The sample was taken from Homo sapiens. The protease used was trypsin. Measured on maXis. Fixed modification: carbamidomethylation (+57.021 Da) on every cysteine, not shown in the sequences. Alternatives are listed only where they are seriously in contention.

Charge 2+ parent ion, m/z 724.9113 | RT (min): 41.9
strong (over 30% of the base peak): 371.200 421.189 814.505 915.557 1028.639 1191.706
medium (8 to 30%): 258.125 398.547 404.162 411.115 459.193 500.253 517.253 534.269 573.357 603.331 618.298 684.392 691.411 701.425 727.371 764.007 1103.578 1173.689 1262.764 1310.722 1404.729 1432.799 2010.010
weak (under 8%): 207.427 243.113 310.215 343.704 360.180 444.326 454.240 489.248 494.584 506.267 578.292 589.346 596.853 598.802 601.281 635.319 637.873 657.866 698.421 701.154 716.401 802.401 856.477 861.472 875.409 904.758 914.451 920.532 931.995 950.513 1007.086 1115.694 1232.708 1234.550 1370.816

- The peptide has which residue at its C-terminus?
  K (lysine).

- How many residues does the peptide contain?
  Peptide length = 12 residues.

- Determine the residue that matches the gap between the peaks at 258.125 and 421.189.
  Gap 163.064: tyrosine (Y), residue mass 163.063.

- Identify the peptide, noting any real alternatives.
  * WAYLTIQELLAK - 99%

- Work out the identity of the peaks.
  444.326 y_4, 573.357 y_5, 701.425 y_6, 814.505 y_7, 915.557 y_8, 1028.639 y_9, 1191.706 y_10, 258.125 b_2, 421.189 b_3, 534.269 b_4, 635.319 b_5, 684.392 y_6-NH3, 1173.689 y_10-H2O, 716.401 precursor-NH3²⁺

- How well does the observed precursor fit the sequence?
  The theoretical m/z is 724.9110, which gives an error of +0.4 ppm.

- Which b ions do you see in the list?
  b2, b3, b4 and b5.

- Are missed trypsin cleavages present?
  There are none.